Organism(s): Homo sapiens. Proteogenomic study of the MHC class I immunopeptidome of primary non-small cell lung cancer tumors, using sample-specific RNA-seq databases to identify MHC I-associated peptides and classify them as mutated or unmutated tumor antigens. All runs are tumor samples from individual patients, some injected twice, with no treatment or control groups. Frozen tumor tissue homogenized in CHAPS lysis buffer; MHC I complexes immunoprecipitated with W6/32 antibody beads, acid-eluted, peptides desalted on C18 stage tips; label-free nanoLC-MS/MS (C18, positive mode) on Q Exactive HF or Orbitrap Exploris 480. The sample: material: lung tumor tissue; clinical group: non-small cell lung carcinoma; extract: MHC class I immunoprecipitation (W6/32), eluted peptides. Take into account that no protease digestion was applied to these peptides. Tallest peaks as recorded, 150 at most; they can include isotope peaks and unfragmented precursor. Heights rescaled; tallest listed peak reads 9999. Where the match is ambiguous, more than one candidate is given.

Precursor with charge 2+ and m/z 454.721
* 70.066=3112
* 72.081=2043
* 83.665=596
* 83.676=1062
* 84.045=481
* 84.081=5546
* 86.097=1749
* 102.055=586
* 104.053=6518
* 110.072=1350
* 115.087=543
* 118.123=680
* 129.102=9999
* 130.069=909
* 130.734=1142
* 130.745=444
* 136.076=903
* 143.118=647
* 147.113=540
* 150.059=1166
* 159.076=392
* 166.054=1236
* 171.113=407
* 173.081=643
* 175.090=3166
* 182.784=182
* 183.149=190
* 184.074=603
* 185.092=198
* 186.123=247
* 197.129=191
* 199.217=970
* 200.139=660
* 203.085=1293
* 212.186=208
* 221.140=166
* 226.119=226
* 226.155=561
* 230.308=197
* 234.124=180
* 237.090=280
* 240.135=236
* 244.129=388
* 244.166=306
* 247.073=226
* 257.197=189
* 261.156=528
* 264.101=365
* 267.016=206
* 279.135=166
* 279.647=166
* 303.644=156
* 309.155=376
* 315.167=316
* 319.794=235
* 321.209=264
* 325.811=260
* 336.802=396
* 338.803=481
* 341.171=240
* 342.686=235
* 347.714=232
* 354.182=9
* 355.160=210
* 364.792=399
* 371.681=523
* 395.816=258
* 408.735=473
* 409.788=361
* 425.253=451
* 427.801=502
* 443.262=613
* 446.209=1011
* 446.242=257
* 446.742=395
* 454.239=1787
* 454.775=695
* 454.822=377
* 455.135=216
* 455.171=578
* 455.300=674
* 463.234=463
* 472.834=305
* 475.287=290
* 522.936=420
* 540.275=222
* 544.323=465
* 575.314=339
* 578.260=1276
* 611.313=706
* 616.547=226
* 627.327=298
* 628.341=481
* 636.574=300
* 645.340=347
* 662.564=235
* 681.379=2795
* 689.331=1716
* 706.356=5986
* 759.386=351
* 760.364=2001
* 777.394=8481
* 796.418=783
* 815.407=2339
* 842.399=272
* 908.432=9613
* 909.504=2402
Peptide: MAKDKANM, 0.99
PTMs: none
Chemical formula: C36H65N11O12S2
Monoisotopic mass: 907.4256 Da
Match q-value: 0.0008
From protein: Heterogeneous nuclear ribonucleoprotein H2 (HNRNPH2, P55795)
Location: 345-352
Neutral mass: 907.427 Da
Stretches of unproven order: K5-A6
Identified fragments:
| m/z | ion |
|---|---|
| 908.432 | p |
| 777.394 | y7 |
| 104.053 | imm. M |
| 706.356 | y6 |
| 84.081 | imm. K-NH3 |
| 175.090 | a2 |
| 760.364 | y7-NH3 |
| 689.331 | y6-NH3 |
| 203.085 | b2 |
| 578.260 | y5 |
| 150.059 | y1 |
| 446.209 | b4 |
| 443.262 | internal AKDK |
| 371.681 | b7-NH3++ |
| 463.234 | y4 |
| 264.101 | y2 |
| 759.386 | b7 |
| 645.340 | b6 |
| 315.167 | internal AKD |
| 627.327 | b6-H2O |
| 247.073 | y2-NH3 |